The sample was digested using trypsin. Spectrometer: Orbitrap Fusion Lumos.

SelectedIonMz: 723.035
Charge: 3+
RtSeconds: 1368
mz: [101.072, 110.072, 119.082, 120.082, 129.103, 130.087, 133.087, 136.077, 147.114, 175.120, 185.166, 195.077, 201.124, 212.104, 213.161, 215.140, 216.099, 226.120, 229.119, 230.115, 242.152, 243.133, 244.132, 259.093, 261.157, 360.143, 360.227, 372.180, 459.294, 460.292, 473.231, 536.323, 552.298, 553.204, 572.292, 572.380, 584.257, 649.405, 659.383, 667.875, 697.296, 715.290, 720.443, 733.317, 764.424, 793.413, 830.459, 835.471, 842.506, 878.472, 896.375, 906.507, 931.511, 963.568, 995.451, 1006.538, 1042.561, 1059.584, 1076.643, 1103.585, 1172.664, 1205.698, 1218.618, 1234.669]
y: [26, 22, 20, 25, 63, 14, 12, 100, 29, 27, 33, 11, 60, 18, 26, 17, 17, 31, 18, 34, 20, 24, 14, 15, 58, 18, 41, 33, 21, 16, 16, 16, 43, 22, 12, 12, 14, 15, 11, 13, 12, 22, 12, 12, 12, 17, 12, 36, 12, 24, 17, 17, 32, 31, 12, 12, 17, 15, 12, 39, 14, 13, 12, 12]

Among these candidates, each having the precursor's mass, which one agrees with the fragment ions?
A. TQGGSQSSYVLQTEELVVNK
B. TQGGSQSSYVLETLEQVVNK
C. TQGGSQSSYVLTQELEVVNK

A
Tally of matched b and y ions: 13 for A, 10 for B and 11 for C.

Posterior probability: 0.99
Identified fragments:
136.077  immonium Y
129.103  y1-H2O
261.157  y2
360.227  y3
230.115  b2
372.180  internal EEL
931.511  y8
147.114  y1
101.072  immonium Q
459.294  y4
360.143  internal TEE
212.104  b2-H2O
896.375  b9
1042.561  y9-NH3
1059.584  y9
244.132  y2-NH3
1172.664  y10
130.087  y1-NH3
830.459  y7
572.380  y5
995.451  b10
733.317  b8